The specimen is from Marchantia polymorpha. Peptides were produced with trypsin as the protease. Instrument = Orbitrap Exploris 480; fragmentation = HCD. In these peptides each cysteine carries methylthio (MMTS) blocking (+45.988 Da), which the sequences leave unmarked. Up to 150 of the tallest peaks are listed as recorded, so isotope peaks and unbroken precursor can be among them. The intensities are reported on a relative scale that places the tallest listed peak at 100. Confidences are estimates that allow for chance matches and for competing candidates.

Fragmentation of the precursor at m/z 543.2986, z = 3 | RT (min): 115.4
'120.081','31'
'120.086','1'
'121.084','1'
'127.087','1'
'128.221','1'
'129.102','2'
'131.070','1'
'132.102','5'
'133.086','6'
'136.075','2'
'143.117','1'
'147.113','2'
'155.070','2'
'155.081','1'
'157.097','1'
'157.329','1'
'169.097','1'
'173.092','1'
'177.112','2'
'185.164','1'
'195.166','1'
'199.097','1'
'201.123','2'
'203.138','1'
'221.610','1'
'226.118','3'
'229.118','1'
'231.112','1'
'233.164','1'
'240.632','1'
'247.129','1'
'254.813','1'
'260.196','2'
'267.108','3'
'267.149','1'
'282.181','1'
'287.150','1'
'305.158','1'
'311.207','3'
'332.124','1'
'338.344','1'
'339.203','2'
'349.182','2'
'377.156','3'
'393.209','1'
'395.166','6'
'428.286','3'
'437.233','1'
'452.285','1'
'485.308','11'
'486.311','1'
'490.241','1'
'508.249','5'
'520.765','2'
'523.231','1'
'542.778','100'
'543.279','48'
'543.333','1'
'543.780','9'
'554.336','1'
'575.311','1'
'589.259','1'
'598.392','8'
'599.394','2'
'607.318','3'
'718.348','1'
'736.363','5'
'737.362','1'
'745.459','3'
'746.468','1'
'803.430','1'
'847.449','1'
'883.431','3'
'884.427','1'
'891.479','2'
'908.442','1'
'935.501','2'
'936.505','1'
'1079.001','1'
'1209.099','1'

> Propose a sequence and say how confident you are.
EHQIVEFFLGPALK
How sure: 99%

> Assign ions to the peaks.
120.08 -> immonium F | 121.08 -> immonium F iso1 | 127.09 -> int(GP-CO) | 129.10 -> y1-H2O | 147.11 -> y1 | 155.08 -> int(GP) | 169.10 -> int(PA) | 201.12 -> int(VE-CO) | 226.12 -> int(GPA) | 229.12 -> int(VE) | 260.20 -> y2 | 267.11 -> b2 | 282.18 -> int(PAL) | 339.20 -> int(LGPA) | 377.16 -> b3-H2O | 395.17 -> b3 | 428.29 -> y4 | 485.31 -> y5 | 486.31 -> y5 iso1 | 490.24 -> b4-H2O | 508.25 -> b4 | 598.39 -> y6 | 599.39 -> y6 iso1 | 607.32 -> b5 | 718.35 -> b6-H2O | 736.36 -> b6 | 737.36 -> b6 iso1 | 745.46 -> y7 | 746.47 -> y7 iso1 | 883.43 -> b7 | 884.43 -> b7 iso1